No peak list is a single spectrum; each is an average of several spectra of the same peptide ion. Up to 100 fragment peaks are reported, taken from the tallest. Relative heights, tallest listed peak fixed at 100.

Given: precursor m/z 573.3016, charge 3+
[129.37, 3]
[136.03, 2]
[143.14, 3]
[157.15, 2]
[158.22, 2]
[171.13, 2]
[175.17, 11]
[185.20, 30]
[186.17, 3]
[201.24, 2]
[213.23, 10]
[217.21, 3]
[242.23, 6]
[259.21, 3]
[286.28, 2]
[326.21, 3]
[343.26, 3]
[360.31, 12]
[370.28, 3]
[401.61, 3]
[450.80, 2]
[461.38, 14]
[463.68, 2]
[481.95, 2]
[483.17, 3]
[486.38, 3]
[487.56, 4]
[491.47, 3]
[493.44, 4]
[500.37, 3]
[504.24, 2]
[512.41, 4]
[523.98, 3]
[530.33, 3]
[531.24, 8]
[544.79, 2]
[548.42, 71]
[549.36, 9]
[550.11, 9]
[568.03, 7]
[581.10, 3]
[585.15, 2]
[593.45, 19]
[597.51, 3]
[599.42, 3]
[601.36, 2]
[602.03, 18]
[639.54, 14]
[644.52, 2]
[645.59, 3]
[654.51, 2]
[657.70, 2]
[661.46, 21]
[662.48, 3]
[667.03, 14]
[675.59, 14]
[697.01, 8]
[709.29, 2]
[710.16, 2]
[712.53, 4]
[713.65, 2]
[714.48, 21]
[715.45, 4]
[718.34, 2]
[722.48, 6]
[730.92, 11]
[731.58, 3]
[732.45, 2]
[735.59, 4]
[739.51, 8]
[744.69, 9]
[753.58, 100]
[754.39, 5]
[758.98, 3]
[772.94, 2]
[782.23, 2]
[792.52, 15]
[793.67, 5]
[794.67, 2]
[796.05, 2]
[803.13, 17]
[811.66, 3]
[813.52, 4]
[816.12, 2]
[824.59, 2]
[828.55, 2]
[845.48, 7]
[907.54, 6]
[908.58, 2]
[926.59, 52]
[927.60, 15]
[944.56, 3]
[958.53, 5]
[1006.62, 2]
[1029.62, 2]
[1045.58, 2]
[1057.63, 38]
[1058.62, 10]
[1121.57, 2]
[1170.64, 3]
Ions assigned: 175.17: y1, 185.20: a2, 213.23: b2, 343.26: y3-NH3, 360.31: y3, 461.38: y4, 530.33: y5-H2O, 531.24: y5-NH3, 548.42: y5, 549.36: y5 iso1, 597.51: b5, 639.54: y11++, 661.46: y6, 662.48: y6 iso1, 697.01: y12++, 712.53: b6, 713.65: b6 iso1, 744.69: y13-H2O++, 753.58: y13++, 792.52: y7, 793.67: y7 iso1, 803.13: y14++, 811.66: b7, 907.54: y8, 926.59: b8, 927.60: b8 iso1, 1006.62: y9, 1057.63: b9, 1058.62: b9 iso1, 1121.57: y10, 1170.64: b10
Peptide call: LVLDRDVDMISTGQR 99%
Modified residues: none | Theoretical neutral mass: 1716.8829 Da | Bond coverage: 13 of 14 | Order taken from the database: G13-Q14

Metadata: organism=Zea mays. The fragments were produced by HCD. Low-resolution MS/MS; allow 0.5 m/z on fragment masses.